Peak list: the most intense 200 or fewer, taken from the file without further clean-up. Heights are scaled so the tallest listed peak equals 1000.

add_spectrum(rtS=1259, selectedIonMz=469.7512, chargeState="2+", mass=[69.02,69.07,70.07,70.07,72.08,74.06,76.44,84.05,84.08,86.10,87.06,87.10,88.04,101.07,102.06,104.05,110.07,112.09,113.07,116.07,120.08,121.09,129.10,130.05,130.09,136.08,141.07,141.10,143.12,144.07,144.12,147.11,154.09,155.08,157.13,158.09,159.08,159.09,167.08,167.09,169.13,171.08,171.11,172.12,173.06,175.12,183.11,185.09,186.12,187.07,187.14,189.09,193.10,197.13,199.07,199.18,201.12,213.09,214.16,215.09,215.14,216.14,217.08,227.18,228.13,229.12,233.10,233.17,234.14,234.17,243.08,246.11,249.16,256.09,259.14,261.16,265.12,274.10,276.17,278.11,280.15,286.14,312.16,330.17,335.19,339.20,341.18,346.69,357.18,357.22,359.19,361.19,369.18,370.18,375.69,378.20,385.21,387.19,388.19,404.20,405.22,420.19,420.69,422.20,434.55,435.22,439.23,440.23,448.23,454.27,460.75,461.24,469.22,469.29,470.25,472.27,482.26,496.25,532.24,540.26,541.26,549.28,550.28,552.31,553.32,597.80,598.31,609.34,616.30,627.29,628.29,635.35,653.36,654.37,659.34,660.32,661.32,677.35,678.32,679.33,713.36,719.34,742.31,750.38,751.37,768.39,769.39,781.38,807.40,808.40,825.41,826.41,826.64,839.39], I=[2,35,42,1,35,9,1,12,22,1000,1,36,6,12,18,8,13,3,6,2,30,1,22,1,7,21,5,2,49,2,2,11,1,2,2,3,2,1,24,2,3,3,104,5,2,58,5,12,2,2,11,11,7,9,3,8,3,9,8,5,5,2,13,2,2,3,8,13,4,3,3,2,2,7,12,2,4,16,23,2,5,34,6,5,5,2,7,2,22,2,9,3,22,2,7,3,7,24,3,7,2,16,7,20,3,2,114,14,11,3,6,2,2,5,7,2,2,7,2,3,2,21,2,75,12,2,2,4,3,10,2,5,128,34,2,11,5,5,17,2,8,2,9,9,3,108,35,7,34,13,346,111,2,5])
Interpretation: IGDTIYTR (prob. 0.99)
PTMs: none
Formula: C41H67N11O14
Error: +1.0 ppm
Matched intensity: 79%
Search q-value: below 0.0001
Protein match: Hint domain-containing protein (GPY51_18080, A0A6L9JRE8)
Location: 528-535
Neutral mass: 937.488 Da
Peak annotations:
mz,ion
175.12,y1
276.17,y2
439.23,y3
552.31,y4
653.36,y5
768.39,y6
825.41,y7
171.11,b2
286.14,b3
387.19,b4
158.09,y1-NH3
259.14,y2-NH3
422.20,y3-NH3
635.35,y5-H2O
750.38,y6-H2O
751.37,y6-NH3
375.69,y6-H2O^2+
807.40,y7-H2O
404.20,y7-H2O^2+
369.18,b4-H2O
482.26,b5-H2O
143.12,a2
359.19,a4
460.75,precursor-H2O^2+
173.06,GD internal
187.14,TI-CO internal
189.09,DT-CO internal
197.13,TI-H2O internal
199.07,DT-H2O internal
215.14,TI internal
217.08,DT internal
256.09,GDT-H2O internal
265.12,YT internal
274.10,GDT internal
312.16,DTI-H2O internal
330.17,DTI internal
378.20,TIY internal
74.06,Imm-T
86.10,Imm-L/I
88.04,Imm-D
112.09,Imm-R-NH3
136.08,Imm-Y
87.10,Imm-L/I iso1
144.12,a2 iso1
172.12,b2 iso1
370.18,b4-H2O iso1
388.19,b4 iso1
440.23,y3 iso1
461.24,precursor-H2O^2+ iso1
553.32,y4 iso1
654.37,y5 iso1
769.39,y6 iso1
808.40,y7-H2O iso1
826.41,y7 iso1

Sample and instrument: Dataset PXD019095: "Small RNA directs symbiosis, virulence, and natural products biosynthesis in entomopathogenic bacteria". Sample: Photorhabdus laumondii. Digestion was done with trypsin. The instrument in this experiment was Q Exactive.